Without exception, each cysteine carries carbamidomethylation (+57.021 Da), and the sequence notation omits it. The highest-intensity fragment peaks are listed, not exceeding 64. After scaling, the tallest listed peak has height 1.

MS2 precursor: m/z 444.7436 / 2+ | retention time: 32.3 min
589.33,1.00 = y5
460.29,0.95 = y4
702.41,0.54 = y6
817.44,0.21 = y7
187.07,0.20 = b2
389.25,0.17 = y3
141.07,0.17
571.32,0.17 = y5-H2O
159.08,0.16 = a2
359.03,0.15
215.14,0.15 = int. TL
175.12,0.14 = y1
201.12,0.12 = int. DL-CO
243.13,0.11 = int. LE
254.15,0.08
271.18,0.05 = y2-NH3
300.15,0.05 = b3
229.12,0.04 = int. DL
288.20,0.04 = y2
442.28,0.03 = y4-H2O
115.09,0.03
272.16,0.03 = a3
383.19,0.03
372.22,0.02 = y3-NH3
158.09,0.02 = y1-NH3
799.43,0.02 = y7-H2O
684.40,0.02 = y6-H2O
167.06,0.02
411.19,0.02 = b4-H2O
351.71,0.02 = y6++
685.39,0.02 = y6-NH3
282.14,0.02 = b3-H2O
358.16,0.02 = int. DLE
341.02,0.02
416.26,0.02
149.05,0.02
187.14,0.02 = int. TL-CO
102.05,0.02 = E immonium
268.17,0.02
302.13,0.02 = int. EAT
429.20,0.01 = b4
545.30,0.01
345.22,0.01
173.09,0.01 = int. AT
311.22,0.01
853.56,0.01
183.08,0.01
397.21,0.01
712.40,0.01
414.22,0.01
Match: ADLEATLR
Estimated confidence: confident
Mods: none
Theoretical neutral mass: 887.4712 Da
Precursor mass error: +1.6 ppm
Explained intensity: 87%
Backbone bonds with an ion: 7 of 7
Neutral mass: 887.473 Da

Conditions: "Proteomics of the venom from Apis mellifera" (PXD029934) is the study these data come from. Organism: Apis mellifera. Recorded for this sample: material: crude venom. Cleaved with trypsin. The data come from Q Exactive HF-X.